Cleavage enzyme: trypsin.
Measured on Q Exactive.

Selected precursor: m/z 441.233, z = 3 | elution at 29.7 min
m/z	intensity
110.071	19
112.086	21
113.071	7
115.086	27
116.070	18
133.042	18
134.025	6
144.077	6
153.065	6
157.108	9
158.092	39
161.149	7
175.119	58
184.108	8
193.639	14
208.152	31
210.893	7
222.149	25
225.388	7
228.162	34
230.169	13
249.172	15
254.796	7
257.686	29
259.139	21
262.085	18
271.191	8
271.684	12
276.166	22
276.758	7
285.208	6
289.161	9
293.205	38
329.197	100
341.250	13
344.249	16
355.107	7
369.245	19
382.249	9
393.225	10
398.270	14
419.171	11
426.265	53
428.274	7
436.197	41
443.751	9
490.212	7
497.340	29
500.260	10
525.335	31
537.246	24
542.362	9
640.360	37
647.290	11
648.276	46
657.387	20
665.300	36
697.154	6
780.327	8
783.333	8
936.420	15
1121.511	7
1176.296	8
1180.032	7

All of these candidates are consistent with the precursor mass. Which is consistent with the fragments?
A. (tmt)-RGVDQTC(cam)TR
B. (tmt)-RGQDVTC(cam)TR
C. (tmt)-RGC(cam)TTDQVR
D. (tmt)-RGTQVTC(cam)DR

Candidate A.

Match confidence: confident
Ions assigned: {"immonium R-NH3": 112.086, "immonium C(cam)": 133.042, "y1-H2O+": 157.108, "y1-NH3+": 158.092, "y1+": 175.119, "b1++": 193.639, "b2++": 222.149, "intact tag": 230.169, "y2-NH3+": 259.139, "int TC(cam)": 262.085, "b3++": 271.684, "y2+": 276.166, "b4++": 329.197, "b5++": 393.225, "y3-NH3+": 419.171, "b2-NH3+": 426.265, "y3+": 436.197, "b6++": 443.751, "b3-NH3+": 525.335, "y4+": 537.246, "b3+": 542.362, "b4-NH3+": 640.360, "y5-H2O+": 647.290, "y5-NH3+": 648.276, "b4+": 657.387, "y5+": 665.300, "y6+": 780.327, "y8+": 936.420}